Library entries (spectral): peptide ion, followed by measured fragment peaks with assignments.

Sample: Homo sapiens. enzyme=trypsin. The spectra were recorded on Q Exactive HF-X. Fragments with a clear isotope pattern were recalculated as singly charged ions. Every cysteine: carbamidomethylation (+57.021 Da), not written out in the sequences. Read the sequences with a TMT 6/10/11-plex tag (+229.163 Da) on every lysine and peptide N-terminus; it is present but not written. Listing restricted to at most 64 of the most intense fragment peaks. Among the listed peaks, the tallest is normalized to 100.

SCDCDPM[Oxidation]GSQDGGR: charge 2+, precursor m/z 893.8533
110.071 3
112.087 5 <R-NH3 immonium>
131.436 3
133.409 3
136.062 3
137.877 3
138.055 13
144.065 3
146.882 2
147.070 2
150.306 2
158.092 7 <y1-NH3>
168.066 3
175.119 18 <y1>
186.076 4
204.087 9
213.830 66
222.011 3
230.170 15 <tag ion>
242.561 3
250.134 3
268.977 3
286.385 3
289.161 51 <y3>
289.207 5 <a1>
317.202 3 <b1>
325.962 3
329.192 3
335.765 3
375.568 4
401.804 4
422.090 3
501.139 4
592.259 23 <b3>
676.303 3 <y7>
752.290 4 <b4>
761.333 11
795.331 9
828.357 3
839.316 4 <a5>
839.368 3
856.390 85 <y9-CH4SO>
867.316 96 <b5>
876.360 5
886.339 4
907.011 3
920.387 10 <y9>
956.759 3
1101.473 4
1131.448 5 <y11-CH4SO>
1269.555 3
1270.393 3
1323.212 3
1406.493 4
1566.573 13
1722.699 100
ID confidence: firm

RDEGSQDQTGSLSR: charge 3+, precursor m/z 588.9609
101.071 9 <Q immonium>
110.071 30
112.087 5 <R-NH3 immonium>
115.086 3
116.070 2
120.081 16
133.061 5
158.092 8 <y1-NH3>
159.076 3 <internal TG>
175.119 20 <y1>
213.199 12
213.208 3
215.160 6
230.170 10 <tag ion>
244.092 3 <internal QD>
245.124 7 <y2-NH3>
248.181 3
262.151 19 <y2>
301.677 4
304.015 2
352.735 4
375.234 3 <y3>
378.692 3 <b5-H2O 2+>
421.221 3
432.219 2 <y8 2+>
462.266 3 <y4>
484.271 3 <b2-NH3>
501.298 12 <b2>
519.288 19 <y5>
524.783 3
583.954 5
617.346 7
620.335 15 <y6>
630.341 5 <b3>
670.336 7 <b4-NH3>
676.382 3
687.361 4 <b4>
704.378 9
731.368 9 <y7-NH3>
746.398 5
748.394 12 <y7>
757.367 5 <b5-NH3>
791.419 5
794.363 6
796.377 3
813.441 7
863.421 7 <y8>
874.456 8 <a6>
902.453 8 <b6>
925.402 6
945.494 6
1000.456 3 <b7-NH3>
1017.479 63 <b7>
1034.504 4
1117.540 5 <a8>
1145.538 9 <b8>
1177.692 4
1303.607 7 <b10>
1373.626 4
1390.637 5 <b11>
1609.753 23
1730.822 5
1747.849 31
1765.871 100
ID confidence: firm